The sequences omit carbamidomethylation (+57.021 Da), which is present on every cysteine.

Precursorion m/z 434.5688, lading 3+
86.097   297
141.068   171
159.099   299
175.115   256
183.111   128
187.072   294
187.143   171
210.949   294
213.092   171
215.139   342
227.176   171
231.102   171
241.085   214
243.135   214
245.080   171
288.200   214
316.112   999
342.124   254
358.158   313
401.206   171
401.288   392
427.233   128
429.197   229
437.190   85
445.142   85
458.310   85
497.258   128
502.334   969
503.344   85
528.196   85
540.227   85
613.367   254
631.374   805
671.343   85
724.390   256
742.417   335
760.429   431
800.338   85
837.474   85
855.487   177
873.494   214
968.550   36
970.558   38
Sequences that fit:
1) ADEILEETLLR (confidence 0.99)
Mods: none
Calculated mass: 1300.6874 Da
Error: -2.2 ppm
Matched intensity: 65%
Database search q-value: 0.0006
Stretches of unproven order: A1-D2, L10-R11
Labelled peaks: {"86.097": "imm(L/I)", "187.072": "b2", "187.143": "TL-CO internal", "215.139": "TL internal", "227.176": "IL internal", "243.135": "EI internal", "288.200": "y2", "316.112": "b3", "358.158": "DEI internal", "401.288": "y3", "429.197": "b4", "502.334": "y4", "613.367": "y5-H2O", "631.374": "y5", "742.417": "y6-H2O", "760.429": "y6", "855.487": "y7-H2O", "873.494": "y7"}

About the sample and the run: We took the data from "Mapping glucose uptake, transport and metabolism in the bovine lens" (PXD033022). Taxonomy: Bos taurus. Digested with trypsin. Instrument: TripleTOF 5600.